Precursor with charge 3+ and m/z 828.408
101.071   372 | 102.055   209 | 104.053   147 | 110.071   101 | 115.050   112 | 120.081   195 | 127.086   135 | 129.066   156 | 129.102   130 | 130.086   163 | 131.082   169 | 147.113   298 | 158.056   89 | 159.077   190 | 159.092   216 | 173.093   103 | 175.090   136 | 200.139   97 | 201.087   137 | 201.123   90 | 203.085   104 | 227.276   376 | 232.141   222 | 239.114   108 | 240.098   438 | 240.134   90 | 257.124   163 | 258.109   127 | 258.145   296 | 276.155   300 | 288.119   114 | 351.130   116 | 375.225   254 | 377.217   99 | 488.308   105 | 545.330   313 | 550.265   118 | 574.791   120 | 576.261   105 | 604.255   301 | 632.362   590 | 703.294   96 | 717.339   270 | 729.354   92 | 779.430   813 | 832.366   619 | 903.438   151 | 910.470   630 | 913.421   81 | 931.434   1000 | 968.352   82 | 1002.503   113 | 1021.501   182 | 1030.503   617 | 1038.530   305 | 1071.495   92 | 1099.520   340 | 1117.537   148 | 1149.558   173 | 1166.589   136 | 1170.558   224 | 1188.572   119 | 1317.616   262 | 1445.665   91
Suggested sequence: AMTYHLDVVSAEQQMFSGLVEK
Confidence in the match: 99%
Mods: none
Elemental formula: C109H171N27O35S2
Theoretical neutral mass: 2482.1872 Da
Precursor neutral mass: 2482.202 Da
Peak assignments:
immonium Q	101.071
immonium E	102.055
immonium M	104.053
immonium H	110.071
immonium F	120.081
y1-18	129.102
y1-17	130.086
int SA-28	131.082
y1	147.113
int SA	159.077
int AE-28	173.093
a2	175.090
int AE	201.087
b2	203.085
int EQ-18	240.098
int QQ	257.124
int EQ	258.109
y2-18	258.145
y2	276.155
int SAE	288.119
y3	375.225
y4	488.308
y5	545.330
b10-18^2+	550.265
y10-18^2+	574.791
a5	576.261
b5	604.255
y6	632.362
b6	717.339
y7	779.430
b7	832.366
a8	903.438
y8	910.470
b8-18	913.421
b8	931.434
a9	1002.503
y9-17	1021.501
b9	1030.503
y9	1038.530
b10-18	1099.520
b10	1117.537
y10-17	1149.558
y10	1166.589
b11-18	1170.558
b11	1188.572
b12	1317.616
b13	1445.665

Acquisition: For digestion, trypsin was used. MS/MS fragmentation: HCD.